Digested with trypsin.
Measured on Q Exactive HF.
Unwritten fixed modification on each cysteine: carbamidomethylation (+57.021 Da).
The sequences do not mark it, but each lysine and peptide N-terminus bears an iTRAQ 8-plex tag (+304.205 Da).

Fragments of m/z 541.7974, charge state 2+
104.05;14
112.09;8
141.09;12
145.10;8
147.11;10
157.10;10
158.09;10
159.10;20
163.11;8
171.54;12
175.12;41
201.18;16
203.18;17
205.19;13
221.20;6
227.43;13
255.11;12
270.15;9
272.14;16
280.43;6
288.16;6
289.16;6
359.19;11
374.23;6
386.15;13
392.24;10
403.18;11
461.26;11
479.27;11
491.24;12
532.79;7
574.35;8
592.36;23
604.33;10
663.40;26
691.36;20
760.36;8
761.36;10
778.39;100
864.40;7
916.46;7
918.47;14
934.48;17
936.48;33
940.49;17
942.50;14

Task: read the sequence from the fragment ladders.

Neutral precursor mass: 1081.580 Da, from m/z 541.7974 at charge 2+.

Reading from the C-terminal end, the y series starts at water plus a proton (19.018):
y1 175.12: +156.10 = R
y2 289.16: +114.04 = N
y4 491.24: +202.08 = perhaps A + M, or T + T (order unknown)
y5 604.33: +113.09 = L/I
y6 691.36: +87.03 = S
Gap between the last y ion and the whole peptide (MH+): 391.23 = S with the terminal +304.21

With a proton (1.007) as the starting point, the b ladder from the N-terminus reads:
b1 392.24: +391.23 = S with the terminal +304.21
b2 479.27: +87.03 = S
b3 592.36: +113.09 = L/I
b4 663.40: +71.04 = A
From the last b ion up to MH+ less water: 401.18 = a gap, not read here

From b 663.40, y 289.16 and the neutral mass: 131.03 = M

SSLAMNR matches; calculated mass 1081.586 Da. Telling L from I takes more than these masses.

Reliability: 0.99
Ions assigned:
175.12 y1
289.16 y2
491.24 y4
604.33 y5
691.36 y6
392.24 b1
479.27 b2
592.36 b3
663.40 b4
158.09 y1-17
272.14 y2-17
403.18 y3-17
461.26 b2-18
574.35 b3-18
532.79 prec-18(2+)
104.05 M immonium
112.09 R-17 immonium